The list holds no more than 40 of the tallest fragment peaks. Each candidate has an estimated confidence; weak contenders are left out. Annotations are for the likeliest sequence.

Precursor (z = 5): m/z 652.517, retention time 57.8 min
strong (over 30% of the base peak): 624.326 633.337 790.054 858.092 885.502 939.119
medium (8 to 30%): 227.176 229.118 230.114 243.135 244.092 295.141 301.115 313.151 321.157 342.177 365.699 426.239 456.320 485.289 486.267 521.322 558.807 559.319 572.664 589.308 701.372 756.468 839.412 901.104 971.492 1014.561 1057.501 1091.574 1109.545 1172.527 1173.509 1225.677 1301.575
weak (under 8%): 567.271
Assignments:
229.118  ID internal
230.114  b3
243.135  EL internal
301.115  DGAG internal
313.151  b4-H2O
426.239  b5-H2O
521.322  y4
633.337  y5-NH3
790.054  y20+++
858.092  y22+++
939.119  y25+++
1057.501  y8
1172.527  y9
1301.575  y10
Possible sequences:
1) GATTIDGAGFGIDRPAELSKEDDEYEAFRK (prob. 90%)
Molecular formula: C141H216N38O51 | Theoretical neutral mass: 3257.5477 Da | Explained intensity: 48% | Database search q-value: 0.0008 | Source protein: SURP and G-patch domain-containing protein 1 (Sugp1, Q8CH02) | Residues: 593-622 | Species: Mus musculus

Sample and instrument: The sample was taken from Mus musculus. Experimental condition: material: nuclear extract; extract: GFP-trap immunoprecipitate. The digest was prepared with trypsin. Instrument: Q Exactive HF-X (fragmentation by HCD).